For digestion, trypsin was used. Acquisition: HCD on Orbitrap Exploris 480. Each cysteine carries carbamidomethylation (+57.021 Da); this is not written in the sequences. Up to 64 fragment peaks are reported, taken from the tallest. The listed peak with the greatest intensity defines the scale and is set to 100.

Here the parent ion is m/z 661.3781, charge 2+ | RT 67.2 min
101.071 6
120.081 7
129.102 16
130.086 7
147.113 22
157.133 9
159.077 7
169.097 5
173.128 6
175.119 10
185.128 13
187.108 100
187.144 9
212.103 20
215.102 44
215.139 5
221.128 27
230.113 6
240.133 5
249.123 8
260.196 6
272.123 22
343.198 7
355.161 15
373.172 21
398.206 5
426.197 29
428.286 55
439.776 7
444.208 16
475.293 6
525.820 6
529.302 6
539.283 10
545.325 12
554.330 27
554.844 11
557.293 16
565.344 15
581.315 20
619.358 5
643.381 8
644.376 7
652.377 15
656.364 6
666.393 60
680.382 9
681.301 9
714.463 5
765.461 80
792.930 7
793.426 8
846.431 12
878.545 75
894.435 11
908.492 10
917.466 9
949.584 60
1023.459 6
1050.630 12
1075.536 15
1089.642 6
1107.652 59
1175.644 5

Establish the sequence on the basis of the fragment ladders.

The precursor ion (m/z 661.3781, charge 2+) has a neutral mass of 1320.742 Da.

y series (read from the C-terminus; start 19.018, water plus a proton):
y1 147.113: +128.095 = K
y2 260.196: +113.083 = L/I
y4 428.286: +168.090 = a gap that fits A + P (order open)
y5 565.344: +137.058 = H
y6 666.393: +101.049 = T
y7 765.461: +99.068 = V
y8 878.545: +113.084 = L/I
y9 949.584: +71.039 = A
y10 1050.630: +101.046 = T
y11 1107.652: +57.022 = G
From the last y ion to the whole peptide (MH+): 214.10 = a gap that fits D + V (order open)

Here is the b series, read from the N-terminus and starting from a proton (1.007):
b2 215.102: +214.095 = a gap that fits D + V (order open)
b3 272.123: +57.021 = G
b4 373.172: +101.049 = T
b5 444.208: +71.036 = A
b6 557.293: +113.085 = L/I
b7 656.364: +99.071 = V
b(n) 1175.644: +519.280 = a gap, left open
Step from the final b ion to the whole peptide (MH+ - H2O): 128.09 = K

That gives [214.095 Da]GTALVTH[168.090 Da]LK; these steps do not settle the rest. I and L are not distinguished.

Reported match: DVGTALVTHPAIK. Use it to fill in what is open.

DV accounts for the 214.095 gap (calc. 214.095).
PA accounts for the 168.090 gap (calc. 168.090).
Peptide mass: 1320.740 Da (calculated).

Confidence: 0.99
Peak annotations: a(2) at 187.11, y(7) at 765.46, y(8) at 878.55, y(6) at 666.39, y(9) at 949.58, y(11) at 1107.65, y(4) at 428.29, b(2) at 215.10, b(5)-H2O at 426.20, y(11) 2+ at 554.33, b(3) at 272.12, y(1) at 147.11, b(4) at 373.17, GTA-H2O internal at 212.10, b(5) at 444.21, b(6) at 557.29, y(1)-H2O at 129.10, p-H2O 2+ at 652.38, b(4)-H2O at 355.16, y(5) at 565.34, AL internal at 185.13, y(10) at 1050.63, y(11)-H2O 2+ at 545.33, b(6)-H2O at 539.28, AL-CO internal at 157.13, y(1)-NH3 at 130.09, GT internal at 159.08, y(8) 2+ at 439.78, GTAL internal at 343.20, y(11)-H2O at 1089.64, y(2) at 260.20, y(10) 2+ at 525.82, GTA internal at 230.11, b(7) at 656.36, a(6) at 529.30, y(9) 2+ at 475.29, PA internal at 169.10, b(12) at 1175.64